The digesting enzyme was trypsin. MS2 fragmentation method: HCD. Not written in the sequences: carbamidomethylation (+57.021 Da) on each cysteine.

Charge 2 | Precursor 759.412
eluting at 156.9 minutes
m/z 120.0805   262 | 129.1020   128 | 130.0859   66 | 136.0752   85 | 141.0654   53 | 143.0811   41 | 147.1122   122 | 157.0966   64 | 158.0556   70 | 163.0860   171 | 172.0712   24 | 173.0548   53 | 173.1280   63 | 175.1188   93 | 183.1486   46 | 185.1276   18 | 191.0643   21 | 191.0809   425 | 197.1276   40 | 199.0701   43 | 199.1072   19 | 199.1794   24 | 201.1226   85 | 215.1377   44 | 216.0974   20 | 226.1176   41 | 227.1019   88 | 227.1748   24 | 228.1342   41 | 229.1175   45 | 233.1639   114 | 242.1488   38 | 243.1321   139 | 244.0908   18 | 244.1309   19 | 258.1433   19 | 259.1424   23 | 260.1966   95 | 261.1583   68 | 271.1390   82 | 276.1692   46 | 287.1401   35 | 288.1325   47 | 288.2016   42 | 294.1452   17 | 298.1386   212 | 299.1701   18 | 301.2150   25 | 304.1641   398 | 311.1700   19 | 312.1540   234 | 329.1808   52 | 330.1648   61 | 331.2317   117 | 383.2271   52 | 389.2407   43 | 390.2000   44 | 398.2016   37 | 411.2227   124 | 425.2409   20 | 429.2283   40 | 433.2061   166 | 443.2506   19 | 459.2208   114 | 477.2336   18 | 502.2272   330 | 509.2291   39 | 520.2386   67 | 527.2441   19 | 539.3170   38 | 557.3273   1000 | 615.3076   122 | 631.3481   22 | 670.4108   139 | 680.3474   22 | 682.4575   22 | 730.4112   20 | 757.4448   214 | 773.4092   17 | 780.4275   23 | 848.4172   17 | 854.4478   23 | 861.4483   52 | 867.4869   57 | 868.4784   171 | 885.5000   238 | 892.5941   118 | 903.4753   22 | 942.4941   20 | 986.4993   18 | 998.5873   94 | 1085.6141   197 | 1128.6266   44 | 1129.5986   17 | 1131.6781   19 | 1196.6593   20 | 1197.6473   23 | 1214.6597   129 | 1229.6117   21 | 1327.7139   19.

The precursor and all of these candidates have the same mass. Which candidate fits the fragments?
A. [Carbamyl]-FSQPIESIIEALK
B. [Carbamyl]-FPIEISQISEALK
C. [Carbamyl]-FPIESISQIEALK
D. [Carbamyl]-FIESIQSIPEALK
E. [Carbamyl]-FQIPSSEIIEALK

Result: D, [Carbamyl]-FIESIQSIPEALK. Match counts for b and y ions: 4 for A, 5 for B, 5 for C, 16 for D and 4 for E.

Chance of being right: 99%
Fragment annotation:
mz,ion
147.1122,y1
260.1966,y2
331.2317,y3
557.3273,y5
670.4108,y6
757.4448,y7
885.5000,y8
443.2506,y8++
998.5873,y9
1085.6141,y10
1214.6597,y11
191.0809,b1
304.1641,b2
433.2061,b3
520.2386,b4
848.4172,b7
129.1020,y1-H2O
130.0859,y1-NH3
539.3170,y5-H2O
867.4869,y8-H2O
868.4784,y8-NH3
502.2272,b4-H2O
615.3076,b5-H2O
163.0860,a1
276.1692,a2
173.1280,int. SI-CO
185.1276,int. AL
199.1072,int. PE-CO
201.1226,int. SI
215.1377,int. IE-CO
216.0974,int. QS
227.1019,int. PE
242.1488,int. IQ
243.1321,int. IE
298.1386,int. PEA
311.1700,int. SIQ-H2O
312.1540,int. IES-H2O
329.1808,int. SIQ
330.1648,int. IES
411.2227,int. IPEA
120.0805,imm. F